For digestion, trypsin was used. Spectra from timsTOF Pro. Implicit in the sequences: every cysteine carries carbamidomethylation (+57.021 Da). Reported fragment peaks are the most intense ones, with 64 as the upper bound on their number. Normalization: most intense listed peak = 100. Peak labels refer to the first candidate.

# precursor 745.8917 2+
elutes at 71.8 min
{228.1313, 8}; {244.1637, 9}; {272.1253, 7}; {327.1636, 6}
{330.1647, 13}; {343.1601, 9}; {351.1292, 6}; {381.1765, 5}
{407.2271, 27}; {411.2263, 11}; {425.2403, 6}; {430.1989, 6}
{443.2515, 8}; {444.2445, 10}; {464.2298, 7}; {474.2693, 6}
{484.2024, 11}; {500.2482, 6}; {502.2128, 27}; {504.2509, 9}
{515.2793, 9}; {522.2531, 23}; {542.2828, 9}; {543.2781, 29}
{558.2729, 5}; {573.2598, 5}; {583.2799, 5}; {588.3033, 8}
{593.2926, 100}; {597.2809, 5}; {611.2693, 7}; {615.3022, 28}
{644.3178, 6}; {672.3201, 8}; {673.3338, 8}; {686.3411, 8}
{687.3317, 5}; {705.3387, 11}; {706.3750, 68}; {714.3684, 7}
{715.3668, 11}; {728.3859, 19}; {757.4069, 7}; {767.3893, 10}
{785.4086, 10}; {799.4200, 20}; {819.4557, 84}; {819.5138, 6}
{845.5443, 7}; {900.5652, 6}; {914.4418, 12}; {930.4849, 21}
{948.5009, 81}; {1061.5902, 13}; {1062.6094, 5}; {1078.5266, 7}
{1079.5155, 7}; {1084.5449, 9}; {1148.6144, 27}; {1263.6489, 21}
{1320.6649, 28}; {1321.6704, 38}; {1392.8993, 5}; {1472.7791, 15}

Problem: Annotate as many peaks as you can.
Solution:
mz,ion
244.1637,y2
407.2271,y3
522.2531,y4
593.2926,y5
706.3750,y6
819.4557,y7
948.5009,y8
1061.5902,y9
1148.6144,y10
1263.6489,y11
1320.6649,y12
228.1313,b3
343.1601,b4
430.1989,b5
543.2781,b6
672.3201,b7
785.4086,b8
1084.5449,b11
504.2509,y4-H2O
930.4849,y8-H2O
767.3893,b8-H2O
515.2793,a6
757.4069,a8
272.1253,int. VGD
330.1647,int. SLE
443.2515,int. SLEL
1321.6704,y12+i

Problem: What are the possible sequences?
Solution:
1) AVGDSLELIADYPK, probability 0.99